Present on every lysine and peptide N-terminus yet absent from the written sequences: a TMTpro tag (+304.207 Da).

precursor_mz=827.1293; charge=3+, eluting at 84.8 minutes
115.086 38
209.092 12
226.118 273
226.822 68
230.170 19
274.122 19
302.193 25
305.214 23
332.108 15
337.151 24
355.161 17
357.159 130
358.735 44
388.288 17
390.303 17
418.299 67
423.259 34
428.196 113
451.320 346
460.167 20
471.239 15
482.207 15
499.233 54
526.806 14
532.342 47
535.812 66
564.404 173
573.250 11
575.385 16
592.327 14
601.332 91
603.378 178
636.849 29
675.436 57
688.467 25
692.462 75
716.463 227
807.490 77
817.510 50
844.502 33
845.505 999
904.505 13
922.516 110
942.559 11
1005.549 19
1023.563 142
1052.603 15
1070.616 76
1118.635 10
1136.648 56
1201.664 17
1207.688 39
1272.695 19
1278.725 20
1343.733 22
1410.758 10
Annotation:
y1 451.320
y2 564.404
y3 692.462
y4 807.490
y5 922.516
y6 1023.563
y7 1136.648
y8 1207.688
y9 1278.725
b1 418.299
b2 532.342
b3 603.378
b4 716.463
b5 845.505
b6 942.559
b7 1070.616
b8 1201.664
b9 1272.695
b10 1343.733
y3-NH3 675.436
y5-H2O 904.505
y6-H2O 1005.549
y7-H2O 1118.635
b7-H2O 1052.603
a1 390.303
a3 575.385
a4 688.467
a5 817.510
int(PQ) 226.118
int(MAA) 274.122
int(TDD) 332.108
int(EPQ-H2O) 337.151
int(EPQ) 355.161
int(PQM) 357.159
int(PQMA) 428.196
int(TDDQ) 460.167
int(PQMAA) 499.233
intact tag 305.214
Call: INALEPQMAALTDDQLK - very strong
Modified residues: only the fixed ones
Elemental formula: C96[13C]14H185N23[15N]4O34S
Precursor error: +0.5 ppm
Intensity explained: 87%
Cleavages seen: 16 of 16
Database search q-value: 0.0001
Protein's organism: Bdellovibrio bacteriovorus

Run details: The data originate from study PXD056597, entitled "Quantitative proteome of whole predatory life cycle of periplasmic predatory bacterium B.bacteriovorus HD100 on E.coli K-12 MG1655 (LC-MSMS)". Origin (species): Bdellovibrio bacteriovorus HD100. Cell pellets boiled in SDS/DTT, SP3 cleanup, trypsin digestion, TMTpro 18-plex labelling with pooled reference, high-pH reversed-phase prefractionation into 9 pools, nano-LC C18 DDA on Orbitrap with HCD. Conditions of this sample: strain: HD100 and K-12 MG1655; material: cell pellet; genotype: wild type; medium: Ca/HEPES buffer. Digestion enzyme: trypsin. Data were collected on Orbitrap Fusion Lumos.